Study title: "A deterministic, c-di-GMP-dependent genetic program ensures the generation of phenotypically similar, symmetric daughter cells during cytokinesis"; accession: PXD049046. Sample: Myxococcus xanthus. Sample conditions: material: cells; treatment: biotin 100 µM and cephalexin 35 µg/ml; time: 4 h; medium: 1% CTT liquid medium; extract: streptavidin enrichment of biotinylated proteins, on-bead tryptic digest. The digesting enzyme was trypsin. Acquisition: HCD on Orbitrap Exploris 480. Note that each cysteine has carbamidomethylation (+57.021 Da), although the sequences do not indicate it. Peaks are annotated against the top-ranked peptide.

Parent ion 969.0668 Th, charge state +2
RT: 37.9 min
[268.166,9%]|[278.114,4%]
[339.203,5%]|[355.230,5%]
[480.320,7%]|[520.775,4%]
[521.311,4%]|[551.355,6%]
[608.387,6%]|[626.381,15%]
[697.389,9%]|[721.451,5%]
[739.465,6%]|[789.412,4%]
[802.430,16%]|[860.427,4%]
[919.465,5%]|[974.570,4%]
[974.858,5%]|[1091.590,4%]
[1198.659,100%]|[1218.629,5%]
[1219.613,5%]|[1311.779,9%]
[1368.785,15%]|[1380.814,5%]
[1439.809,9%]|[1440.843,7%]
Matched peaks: 268.166: int(GLP) | 339.203: int(AGLP) | 480.320: b5-H2O | 551.355: b6-H2O | 608.387: b7-H2O | 626.381: b7 | 721.451: b8-H2O | 739.465: b8 | 802.430: y7 | 1198.659: y11 | 1368.785: y13 | 1439.809: y14
Peptide candidates: {"VATLLAGLPVTVPAMTINR": "strong"}
Modified residues: none
Calculated mass: 1936.1180 Da
Backbone bonds with an ion: 5 of 18
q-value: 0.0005
Order taken from the database: V1-L5, P9-V12, P13-R19